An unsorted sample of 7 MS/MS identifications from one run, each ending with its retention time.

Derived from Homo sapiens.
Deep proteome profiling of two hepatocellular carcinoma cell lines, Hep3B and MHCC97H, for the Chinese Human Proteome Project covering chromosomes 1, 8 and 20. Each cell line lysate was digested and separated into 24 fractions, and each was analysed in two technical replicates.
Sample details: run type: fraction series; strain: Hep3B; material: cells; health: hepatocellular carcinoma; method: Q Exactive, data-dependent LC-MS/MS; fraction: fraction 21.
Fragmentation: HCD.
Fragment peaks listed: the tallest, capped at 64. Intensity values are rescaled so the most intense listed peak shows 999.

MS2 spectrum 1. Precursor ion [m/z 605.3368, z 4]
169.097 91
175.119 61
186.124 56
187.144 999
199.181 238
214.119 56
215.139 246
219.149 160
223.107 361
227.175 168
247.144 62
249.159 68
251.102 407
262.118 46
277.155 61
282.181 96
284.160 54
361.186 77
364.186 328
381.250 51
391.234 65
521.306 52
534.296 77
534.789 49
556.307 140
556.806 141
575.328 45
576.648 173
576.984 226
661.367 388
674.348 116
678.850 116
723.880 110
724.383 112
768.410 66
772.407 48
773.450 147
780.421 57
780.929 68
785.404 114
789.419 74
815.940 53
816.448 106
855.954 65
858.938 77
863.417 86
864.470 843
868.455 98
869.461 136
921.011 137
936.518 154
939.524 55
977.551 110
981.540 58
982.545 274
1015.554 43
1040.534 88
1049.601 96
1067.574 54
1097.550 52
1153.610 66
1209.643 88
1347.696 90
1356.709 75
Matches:
  TLSYLLPAIVHINHQPFLERG 99%
Identified fragments: a2 (187.14), y15 2+ (864.47), internal LSY (364.19), b2 (215.14), y15 3+ M+1 (576.98), y15 3+ (576.65), y16 2+ (921.01), y11 2+ (674.35), y12 2+ M+1 (724.38), y17 2+ (977.55), y12 2+ (723.88), internal LPA (282.18), y11 (1347.70), y3 (361.19), y13 2+ M+1 (780.93), y15-NH3 2+ (855.95), y13 2+ (780.42), b3-H2O (284.16), y14 2+ (815.94), y9 (1097.55), internal PAIV (381.25)
Eluted at 32.1 min

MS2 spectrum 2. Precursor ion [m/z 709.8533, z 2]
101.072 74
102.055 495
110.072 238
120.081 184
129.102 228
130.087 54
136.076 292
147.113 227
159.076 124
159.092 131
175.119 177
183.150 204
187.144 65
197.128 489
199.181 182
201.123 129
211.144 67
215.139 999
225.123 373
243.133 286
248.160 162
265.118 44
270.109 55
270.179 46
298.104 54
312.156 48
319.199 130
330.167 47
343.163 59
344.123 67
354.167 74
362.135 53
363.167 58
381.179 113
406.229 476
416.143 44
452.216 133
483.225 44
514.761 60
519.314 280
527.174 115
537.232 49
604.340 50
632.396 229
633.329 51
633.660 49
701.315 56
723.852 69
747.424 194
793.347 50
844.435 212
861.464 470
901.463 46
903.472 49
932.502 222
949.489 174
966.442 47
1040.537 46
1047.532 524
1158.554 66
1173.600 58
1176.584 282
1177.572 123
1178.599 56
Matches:
  ELEN[Deamidated]ANDLLSATK 99%
Identified fragments: a2 (215.14), y10 (1047.53), a1 (102.06), y4 (406.23), y8 (861.46), b2-H2O (225.12), b2 (243.13), y11 (1176.58), y5 (519.31), y6 (632.40), y1-H2O (129.10), y1 (147.11), y9 (932.50), y8-NH3 (844.44), y7 (747.42), y2 (248.16), y3 (319.20), internal LS (201.12), internal SA (159.08), b3-H2O (354.17), y11-H2O (1158.55), internal NDL (343.16), y1-NH3 (130.09), internal N[Deamidated]AND (416.14)
Eluted at 24.7 min

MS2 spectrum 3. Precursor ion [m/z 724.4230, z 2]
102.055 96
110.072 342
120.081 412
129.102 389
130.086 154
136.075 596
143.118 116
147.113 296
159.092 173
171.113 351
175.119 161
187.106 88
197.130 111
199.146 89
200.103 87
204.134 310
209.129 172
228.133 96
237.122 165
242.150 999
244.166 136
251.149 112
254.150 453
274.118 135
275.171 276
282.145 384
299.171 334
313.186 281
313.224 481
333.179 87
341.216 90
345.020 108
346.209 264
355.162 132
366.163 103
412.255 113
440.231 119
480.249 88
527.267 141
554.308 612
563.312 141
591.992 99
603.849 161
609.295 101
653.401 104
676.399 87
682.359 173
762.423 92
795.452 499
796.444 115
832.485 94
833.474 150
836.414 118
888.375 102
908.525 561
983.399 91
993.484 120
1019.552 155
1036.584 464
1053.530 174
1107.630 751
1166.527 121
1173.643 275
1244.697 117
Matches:
  LGAVAQLLQHAAAGK 99%
Identified fragments: b3 (242.15), y11 (1107.63), y6 (554.31), y9 (908.53), y8 (795.45), a4 (313.22), y10 (1036.58), y1-H2O (129.10), b2 (171.11), immonium H (110.07), internal VAQ (299.17), y2 (204.13), y1 (147.11), internal AQL (313.19), y3 (275.17), y4 (346.21), y7 (682.36), y12 2+ (603.85), y10-NH3 (1019.55), y1-NH3 (130.09), b13 (1244.70), a2 (143.12), b5 (412.26), b7 (653.40), internal GAV (228.13), b4 (341.22), y2-NH3 (187.11), internal AQ (200.10)
Eluted at 26.7 min

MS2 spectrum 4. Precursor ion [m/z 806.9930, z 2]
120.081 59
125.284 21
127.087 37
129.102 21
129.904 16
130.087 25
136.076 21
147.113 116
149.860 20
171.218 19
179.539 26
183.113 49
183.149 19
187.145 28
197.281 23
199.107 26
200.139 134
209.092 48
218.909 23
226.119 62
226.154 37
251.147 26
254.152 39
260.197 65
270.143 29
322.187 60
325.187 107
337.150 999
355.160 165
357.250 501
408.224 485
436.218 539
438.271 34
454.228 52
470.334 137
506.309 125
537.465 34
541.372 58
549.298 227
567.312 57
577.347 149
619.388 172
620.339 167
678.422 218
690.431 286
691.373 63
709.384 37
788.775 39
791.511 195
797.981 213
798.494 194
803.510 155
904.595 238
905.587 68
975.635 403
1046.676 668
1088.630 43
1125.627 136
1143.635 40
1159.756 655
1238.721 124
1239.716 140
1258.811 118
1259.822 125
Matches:
  EPQVLAALLHALPLK 99%
Identified fragments: b3-H2O (337.15), y10 (1046.68), y11 (1159.76), b4-H2O (436.22), y3 (357.25), y9 (975.64), y8 (904.60), b5-H2O (549.30), y6 (678.42), precursor-H2O 2+ (797.98), y7 (791.51), precursor-NH3 2+ (798.49), b6-H2O (620.34), b3 (355.16), b12-NH3 (1239.72), y4 (470.33), b11-H2O (1125.63), y12 M+1 (1259.82), b12-H2O (1238.72), y12 (1258.81), y1 (147.11), internal PQV (325.19), y2 (260.20), b7-H2O (691.37), internal PQ (226.12), internal LHA (322.19), y5 (541.37), b5 (567.31), b4 (454.23), b2-H2O (209.09), b11 (1143.64), b7 (709.38), internal PQVL (438.27), internal LH (251.15), a2 (199.11), y1-NH3 (130.09), y1-H2O (129.10)
Eluted at 39.5 min

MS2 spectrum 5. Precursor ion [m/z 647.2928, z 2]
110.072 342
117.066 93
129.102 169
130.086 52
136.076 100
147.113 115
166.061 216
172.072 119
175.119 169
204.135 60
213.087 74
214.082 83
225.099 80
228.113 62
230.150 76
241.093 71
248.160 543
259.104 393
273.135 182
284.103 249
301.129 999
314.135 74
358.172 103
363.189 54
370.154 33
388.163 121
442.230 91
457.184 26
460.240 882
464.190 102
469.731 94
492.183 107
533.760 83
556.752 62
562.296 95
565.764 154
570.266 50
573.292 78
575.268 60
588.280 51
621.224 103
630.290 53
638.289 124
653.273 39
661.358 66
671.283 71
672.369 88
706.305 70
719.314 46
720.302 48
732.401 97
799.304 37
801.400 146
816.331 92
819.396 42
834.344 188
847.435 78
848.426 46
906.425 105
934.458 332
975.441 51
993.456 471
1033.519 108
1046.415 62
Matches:
  YHSSLMDPDTK 99%
Identified fragments: b2 (301.13), y4 (460.24), y2 (248.16), y9 (993.46), immonium H (110.07), b7 (834.34), a2 (273.14), y1-H2O (129.10), y10 2+ (565.76), precursor-H2O 2+ (638.29), b3 (388.16), y1 (147.11), y8 (906.43), immonium Y (136.08), b7-H2O (816.33), y4-H2O (442.23), internal HS (225.10), y2-H2O (230.15), internal PDT (314.14), internal DP (213.09), y6 (706.31), y10-H2O 2+ (556.75), b9 (1046.42), y5 (575.27), y3 (363.19), y1-NH3 (130.09), y9-H2O (975.44), b5 (588.28), b5-H2O (570.27), b6 (719.31), y7 (819.40), b3-H2O (370.15), b4-H2O (457.18)
Eluted at 14.5 min

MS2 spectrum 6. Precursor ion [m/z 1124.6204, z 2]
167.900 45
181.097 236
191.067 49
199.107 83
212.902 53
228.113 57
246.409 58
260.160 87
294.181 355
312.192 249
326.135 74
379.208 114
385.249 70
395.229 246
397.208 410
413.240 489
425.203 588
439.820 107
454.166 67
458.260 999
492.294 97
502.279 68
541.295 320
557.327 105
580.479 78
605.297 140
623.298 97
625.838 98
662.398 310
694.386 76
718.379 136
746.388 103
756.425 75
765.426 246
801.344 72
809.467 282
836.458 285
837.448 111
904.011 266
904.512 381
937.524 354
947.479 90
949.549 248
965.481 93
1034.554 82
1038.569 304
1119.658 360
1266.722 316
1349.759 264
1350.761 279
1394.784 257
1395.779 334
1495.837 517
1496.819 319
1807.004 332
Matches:
  QVDVPTLTGAFGILAAHVPTLQ 99%
Identified fragments: y4 (458.26), b4-NH3 (425.20), y15 (1495.84), internal PTLT (413.24), y18 2+ M+1 (904.51), y11 (1119.66), internal PTL-H2O (294.18), b14-NH3 (1395.78), y18 (1807.00), internal PTLTGA (541.30), y12 (1266.72), y8 (836.46), y18 2+ (904.01), y14 (1394.78), internal PTL (312.19), y9 (949.55), y7 (765.43), internal PT-H2O (181.10), internal AAHV (379.21), b8-NH3 (837.45), y5 (557.33), b6-NH3 (623.30), b10-NH3 (965.48), y2 (260.16), internal PT (199.11), y6 (694.39), b3-NH3 (326.14)
Eluted at 45.4 min

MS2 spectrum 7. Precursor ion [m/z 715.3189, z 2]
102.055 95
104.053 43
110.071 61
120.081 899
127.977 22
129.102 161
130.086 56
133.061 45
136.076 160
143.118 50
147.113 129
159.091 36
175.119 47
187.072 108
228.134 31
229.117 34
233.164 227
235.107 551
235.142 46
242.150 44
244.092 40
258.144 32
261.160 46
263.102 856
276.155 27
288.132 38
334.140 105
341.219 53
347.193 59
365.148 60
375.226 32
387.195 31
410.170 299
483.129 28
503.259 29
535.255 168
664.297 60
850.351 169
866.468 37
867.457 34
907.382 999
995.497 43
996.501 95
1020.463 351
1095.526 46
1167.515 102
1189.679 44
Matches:
  DFFIGGEEGMAEK 99%
Identified fragments: y9 (907.38), immonium F (120.08), b2 (263.10), a2 (235.11), y10 (1020.46), b3 (410.17), internal FI-CO (233.16), y5 (535.26), y1-H2O (129.10), y1 (147.11), internal GE (187.07), immonium E (102.06), y6 (664.30), y3 (347.19), y1-NH3 (130.09), internal FI (261.16), immonium M (104.05), internal GGE (244.09), y2-H2O (258.14), internal IGG (228.13), y2 (276.16)
Eluted at 26.8 min